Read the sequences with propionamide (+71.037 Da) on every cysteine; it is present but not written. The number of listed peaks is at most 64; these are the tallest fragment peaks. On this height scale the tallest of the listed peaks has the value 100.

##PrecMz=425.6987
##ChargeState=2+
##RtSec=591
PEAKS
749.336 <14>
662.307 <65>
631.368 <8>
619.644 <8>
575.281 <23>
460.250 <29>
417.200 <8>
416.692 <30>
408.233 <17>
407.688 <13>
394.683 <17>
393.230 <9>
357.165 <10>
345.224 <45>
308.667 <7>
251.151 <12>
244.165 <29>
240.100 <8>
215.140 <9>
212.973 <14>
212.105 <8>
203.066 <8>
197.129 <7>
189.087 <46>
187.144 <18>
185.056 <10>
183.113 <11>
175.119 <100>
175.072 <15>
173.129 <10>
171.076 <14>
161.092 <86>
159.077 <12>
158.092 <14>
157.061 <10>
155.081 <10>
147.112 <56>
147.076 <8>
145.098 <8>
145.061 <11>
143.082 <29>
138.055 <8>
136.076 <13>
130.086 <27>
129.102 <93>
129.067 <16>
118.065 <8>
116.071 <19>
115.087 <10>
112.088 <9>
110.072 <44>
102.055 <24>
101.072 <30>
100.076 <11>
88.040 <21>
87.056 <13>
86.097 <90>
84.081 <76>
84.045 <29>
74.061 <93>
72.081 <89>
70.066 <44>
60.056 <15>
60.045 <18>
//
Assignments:
175.119	y1 +R
345.224	y3 +GI
460.250	y4 +D
575.281	y5 +D
662.307	y6 +S
749.336	y7 +S
189.087	b2 +TS
158.092	y1-NH3
171.076	b2-H2O
74.061	a1
161.092	a2
416.692	parent-H2O^2
60.045	imm. S
86.097	imm. L/I
88.040	imm. D
112.088	imm. R-NH3
Assignment: TSSDDGIR
Chance of being right: 99%
PTMs: none
Calculated monoisotopic mass: 849.3828 Da
Error: +0.0 ppm
Explained intensity: 42%
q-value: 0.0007

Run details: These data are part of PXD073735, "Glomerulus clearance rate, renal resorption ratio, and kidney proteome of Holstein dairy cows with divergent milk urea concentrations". The analysed material came from Bos taurus. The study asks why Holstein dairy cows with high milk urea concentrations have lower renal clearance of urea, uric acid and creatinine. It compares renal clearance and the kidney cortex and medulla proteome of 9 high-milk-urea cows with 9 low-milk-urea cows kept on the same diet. The sample: strain: German Holstein; material: kidney cortex and medulla; medium: total mixed ration, 15% crude protein. Proteolysis was carried out with trypsin. Source instrument: Q Exactive HF.